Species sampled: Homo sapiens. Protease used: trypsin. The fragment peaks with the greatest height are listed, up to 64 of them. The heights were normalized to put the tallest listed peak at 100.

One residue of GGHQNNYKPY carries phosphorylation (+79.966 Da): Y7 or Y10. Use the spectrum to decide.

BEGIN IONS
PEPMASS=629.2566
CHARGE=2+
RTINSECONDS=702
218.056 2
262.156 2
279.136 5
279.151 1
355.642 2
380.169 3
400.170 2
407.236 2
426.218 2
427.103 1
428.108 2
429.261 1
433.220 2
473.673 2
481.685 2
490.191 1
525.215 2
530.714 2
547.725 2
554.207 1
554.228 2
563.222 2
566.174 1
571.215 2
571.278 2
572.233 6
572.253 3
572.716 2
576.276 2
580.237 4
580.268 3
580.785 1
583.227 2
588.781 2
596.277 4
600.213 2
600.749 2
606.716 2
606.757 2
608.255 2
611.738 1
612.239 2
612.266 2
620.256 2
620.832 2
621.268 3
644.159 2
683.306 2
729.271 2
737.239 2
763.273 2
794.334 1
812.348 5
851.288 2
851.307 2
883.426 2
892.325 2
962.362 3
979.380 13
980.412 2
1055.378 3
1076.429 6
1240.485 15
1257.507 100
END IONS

Site assignment: Y7 (GGHQNNY(+79.97)KPY). It is Y7, and not Y10, that fits y2+ at 279.136, b8+ at 979.380 and b9+ at 1076.429.

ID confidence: 0.99
Fragment ions:
prec+ 1257.507
b8+ 979.380
b9+ 1076.429
y8++ 572.233
y2+ 279.136
b8-NH3+ 962.362
prec-H3PO4++ 580.268
b4+ 380.169
y9++ 600.749
b7+ 851.288
y3+ 407.236
b6+ 608.255
internal-NY(+79.97)KP 583.227
prec-H2O++ 620.256
b8-NH3++ 481.685
b8++ 490.191